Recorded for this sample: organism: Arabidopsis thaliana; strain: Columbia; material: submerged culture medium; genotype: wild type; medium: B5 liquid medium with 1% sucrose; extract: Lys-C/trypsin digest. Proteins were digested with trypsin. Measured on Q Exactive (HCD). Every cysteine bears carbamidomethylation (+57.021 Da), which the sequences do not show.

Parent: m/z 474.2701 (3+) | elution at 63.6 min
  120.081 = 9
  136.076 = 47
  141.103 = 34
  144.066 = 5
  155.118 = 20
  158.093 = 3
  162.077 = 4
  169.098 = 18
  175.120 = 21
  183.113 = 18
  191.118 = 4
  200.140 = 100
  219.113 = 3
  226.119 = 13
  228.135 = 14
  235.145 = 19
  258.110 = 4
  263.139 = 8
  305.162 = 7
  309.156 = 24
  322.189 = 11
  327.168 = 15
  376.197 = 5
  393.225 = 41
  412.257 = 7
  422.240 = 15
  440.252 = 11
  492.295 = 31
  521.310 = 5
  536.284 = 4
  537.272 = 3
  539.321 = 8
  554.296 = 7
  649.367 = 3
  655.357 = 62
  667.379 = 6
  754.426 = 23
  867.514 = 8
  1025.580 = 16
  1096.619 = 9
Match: NIPAGTLVYVAFR
Probability correct: 99%
Next best: none found
Mods: none
Bond coverage: 10 of 12
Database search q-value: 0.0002
Neutral mass: 1419.788 Da
Stretches of unproven order: N1-I2, G5-T6
Ion assignments: 175.12 [y1+], 322.19 [y2+], 393.23 [y3+], 492.30 [y4+], 655.36 [y5+], 754.43 [y6+], 867.51 [y7+], 1025.58 [y9+], 1096.62 [y10+], 228.14 [b2+], 554.30 [b6+], 667.38 [b7+], 158.09 [y1-NH3+], 305.16 [y2-NH3+], 376.20 [y3-NH3+], 536.28 [b6-H2O+], 537.27 [b6-NH3+], 649.37 [b7-H2O+], 200.14 [a2+], 141.10 [internal PA-CO], 169.10 [internal PA], 191.12 [internal AF-CO], 219.11 [internal AF], 226.12 [internal PAG], 235.15 [internal VY-CO], 263.14 [internal VY], 327.17 [internal PAGT], 440.25 [internal PAGTL], 539.32 [internal PAGTLV], 120.08 [immonium F], 136.08 [immonium Y]